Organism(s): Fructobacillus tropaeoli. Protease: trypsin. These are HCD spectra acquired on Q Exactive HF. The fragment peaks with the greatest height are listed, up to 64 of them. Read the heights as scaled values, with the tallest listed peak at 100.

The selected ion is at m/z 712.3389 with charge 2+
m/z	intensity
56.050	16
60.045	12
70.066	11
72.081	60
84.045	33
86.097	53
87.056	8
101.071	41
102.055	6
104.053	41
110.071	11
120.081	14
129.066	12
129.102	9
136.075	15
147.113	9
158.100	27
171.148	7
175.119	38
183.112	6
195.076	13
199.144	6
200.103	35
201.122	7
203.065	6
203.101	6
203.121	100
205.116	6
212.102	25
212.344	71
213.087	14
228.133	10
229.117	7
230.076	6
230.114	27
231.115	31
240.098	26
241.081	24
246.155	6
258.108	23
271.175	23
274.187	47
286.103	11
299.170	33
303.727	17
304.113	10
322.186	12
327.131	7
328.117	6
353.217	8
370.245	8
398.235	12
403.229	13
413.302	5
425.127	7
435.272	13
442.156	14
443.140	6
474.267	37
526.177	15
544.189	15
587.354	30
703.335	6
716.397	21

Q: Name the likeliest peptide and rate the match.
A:
1) QESDTFELAEVR (prob. 0.99)

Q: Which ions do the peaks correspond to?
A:
ion	m/z
V immonium	72.08
L/I immonium	86.10
y2	274.19
a1	101.07
y1	175.12
y4	474.27
E-H2O immonium	84.05
y5	587.35
a2	230.11
b2-H2O	240.10
b2-NH3	241.08
b2	258.11
y6	716.40
b5-NH3	544.19
F immonium	120.08
b4-H2O	442.16
y3	403.23
S immonium	60.05
int(SDT-H2O)	286.10
int(SDT)	304.11
int(EV-CO)	201.12
b3-H2O	327.13
int(EV)	229.12
E immonium	102.06
int(SD)	203.07
b3-NH3	328.12
b4-NH3	443.14
parent-H2O++	703.34